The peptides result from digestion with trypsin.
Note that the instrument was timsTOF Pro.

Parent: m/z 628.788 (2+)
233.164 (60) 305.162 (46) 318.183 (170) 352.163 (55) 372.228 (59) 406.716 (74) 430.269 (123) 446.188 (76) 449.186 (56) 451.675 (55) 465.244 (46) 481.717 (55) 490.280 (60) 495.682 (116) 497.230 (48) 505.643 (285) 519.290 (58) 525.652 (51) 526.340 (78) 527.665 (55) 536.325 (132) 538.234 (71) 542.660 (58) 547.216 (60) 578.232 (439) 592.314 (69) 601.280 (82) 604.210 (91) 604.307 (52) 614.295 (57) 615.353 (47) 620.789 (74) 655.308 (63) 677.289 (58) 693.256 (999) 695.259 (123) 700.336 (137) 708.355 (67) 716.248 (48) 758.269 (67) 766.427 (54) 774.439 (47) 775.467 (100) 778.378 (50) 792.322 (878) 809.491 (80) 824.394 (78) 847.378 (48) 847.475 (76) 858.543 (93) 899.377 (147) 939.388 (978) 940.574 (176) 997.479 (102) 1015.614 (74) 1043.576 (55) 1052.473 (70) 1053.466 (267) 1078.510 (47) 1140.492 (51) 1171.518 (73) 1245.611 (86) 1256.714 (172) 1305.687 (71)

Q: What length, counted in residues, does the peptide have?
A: 10 residues in total.

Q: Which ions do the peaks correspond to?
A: 449.186 is y3 +NC[Carbamidomethyl]R; 578.232 is y4 +E; 693.256 is y5 +D; 792.322 is y6 +V; 939.388 is y7 +F; 1052.473 is y8 +I; 465.244 is b4

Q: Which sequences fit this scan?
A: GFIFVDENC[Carbamidomethyl]R (confidence 0.99)

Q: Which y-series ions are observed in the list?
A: y3, y4, y5, y6, y7 and y8.